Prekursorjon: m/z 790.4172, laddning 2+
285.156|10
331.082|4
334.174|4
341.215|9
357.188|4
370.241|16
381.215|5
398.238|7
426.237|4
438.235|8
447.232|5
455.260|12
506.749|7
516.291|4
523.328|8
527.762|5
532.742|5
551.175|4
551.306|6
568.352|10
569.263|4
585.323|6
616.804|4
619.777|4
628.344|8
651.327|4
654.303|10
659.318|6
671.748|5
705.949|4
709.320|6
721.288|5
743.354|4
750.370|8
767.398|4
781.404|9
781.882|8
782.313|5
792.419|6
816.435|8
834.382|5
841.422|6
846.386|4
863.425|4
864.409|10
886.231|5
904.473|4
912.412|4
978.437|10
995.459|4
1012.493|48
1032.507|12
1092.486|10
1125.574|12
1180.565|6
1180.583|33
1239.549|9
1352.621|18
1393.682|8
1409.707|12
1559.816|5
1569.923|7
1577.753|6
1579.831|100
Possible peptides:
#1 GIGQVLPTHLMEER, toss-up
Ions assigned: 285.156 = internal GQV | 398.238 = internal IGQV | 438.235 = b5-NH3 | 455.260 = b5 | 506.749 = y8²⁺ | 568.352 = b6 | 659.318 = y5-H2O | 781.404 = precursor-H2O²⁺ | 995.459 = y8-NH3 | 1012.493 = y8 | 1125.574 = y9 | 1409.707 = y12 | 1579.831 = precursor

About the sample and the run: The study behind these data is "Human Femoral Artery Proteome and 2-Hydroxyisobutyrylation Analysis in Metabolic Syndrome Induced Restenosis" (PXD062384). The origin of the sample is Homo sapiens. For digestion, trypsin was used. Measurements were performed with timsTOF Pro as the instrument. Fragments with a clear isotope pattern were recalculated as singly charged ions.